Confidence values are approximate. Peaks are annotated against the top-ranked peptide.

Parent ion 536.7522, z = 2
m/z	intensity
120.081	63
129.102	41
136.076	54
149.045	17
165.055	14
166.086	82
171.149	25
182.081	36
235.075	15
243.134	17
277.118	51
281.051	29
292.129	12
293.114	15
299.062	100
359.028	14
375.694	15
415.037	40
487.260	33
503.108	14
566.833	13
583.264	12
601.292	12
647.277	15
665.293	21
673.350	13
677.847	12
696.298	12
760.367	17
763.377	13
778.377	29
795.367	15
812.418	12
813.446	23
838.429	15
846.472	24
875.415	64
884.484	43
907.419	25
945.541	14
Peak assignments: 166.086 is y1 +F, 838.429 is y7, 235.075 is b2 +SM[Oxidation], 665.293 is b6, 778.377 is b7 +L, 907.419 is b8 +E, 277.118 is y2-H2O, 601.292 is b6-CH4SO, 647.277 is b6-H2O, 760.367 is b7-H2O, 120.081 is imm F
Hits:
1. SM[Oxidation]QKSSLEF 0.99
Mods: oxidation on M2
Error: -0.8 ppm
Residues the ladder does not order: S1-M2, Q3-S6

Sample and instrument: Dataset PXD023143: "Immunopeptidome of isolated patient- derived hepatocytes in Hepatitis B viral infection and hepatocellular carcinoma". Sample origin: Homo sapiens. Conditions of this sample: extract: HLA-I bound peptides (immunoprecipitation). Prep note: protease digestion skipped. The mass spectrometer used was Orbitrap Fusion Lumos, with HCD as the fragmentation method.